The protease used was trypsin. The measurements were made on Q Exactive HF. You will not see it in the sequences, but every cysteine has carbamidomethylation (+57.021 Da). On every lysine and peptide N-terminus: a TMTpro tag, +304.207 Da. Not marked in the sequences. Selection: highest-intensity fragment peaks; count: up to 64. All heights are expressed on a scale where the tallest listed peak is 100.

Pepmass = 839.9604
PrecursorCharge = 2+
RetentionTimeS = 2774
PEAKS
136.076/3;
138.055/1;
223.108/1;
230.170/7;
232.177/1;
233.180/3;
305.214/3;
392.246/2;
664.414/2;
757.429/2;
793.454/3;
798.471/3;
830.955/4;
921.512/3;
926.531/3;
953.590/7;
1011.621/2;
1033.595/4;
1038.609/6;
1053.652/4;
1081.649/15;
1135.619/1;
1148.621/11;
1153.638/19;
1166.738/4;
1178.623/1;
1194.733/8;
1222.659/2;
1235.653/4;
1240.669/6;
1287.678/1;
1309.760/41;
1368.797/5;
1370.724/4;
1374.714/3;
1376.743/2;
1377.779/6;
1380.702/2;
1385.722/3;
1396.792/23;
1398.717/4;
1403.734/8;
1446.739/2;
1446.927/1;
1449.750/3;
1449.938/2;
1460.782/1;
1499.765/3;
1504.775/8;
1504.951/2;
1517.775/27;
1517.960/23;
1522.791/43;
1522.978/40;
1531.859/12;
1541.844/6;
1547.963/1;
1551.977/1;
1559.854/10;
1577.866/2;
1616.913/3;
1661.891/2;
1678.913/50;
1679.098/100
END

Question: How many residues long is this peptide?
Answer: Residues: 9.

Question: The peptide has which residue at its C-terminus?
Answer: T = threonine.

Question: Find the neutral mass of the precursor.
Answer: Result 1677.906 Da; calc: (m/z − 1.00728) × 2.

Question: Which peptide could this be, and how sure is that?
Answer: SKEQLN(deam)SYT
ID confidence: 0.99
Other candidates: none

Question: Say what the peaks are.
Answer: {"1678.913": "parent", "1309.760": "b6", "1396.792": "b7", "1081.649": "b4", "1531.859": "a8", "1559.854": "b8", "1194.733": "b5", "953.590": "b3", "1541.844": "b8-H2O", "1368.797": "a7", "1166.738": "a5", "830.955": "parent-H2O 2+", "1053.652": "a4", "305.214": "tag ion", "136.076": "Y immonium", "392.246": "b1", "1287.678": "y8"}

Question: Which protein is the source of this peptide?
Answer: RCG49687, isoform CRA_e (rCG_49687, A6K2I5), residues 208 to 216 (not unique: other genes encoding it, 1).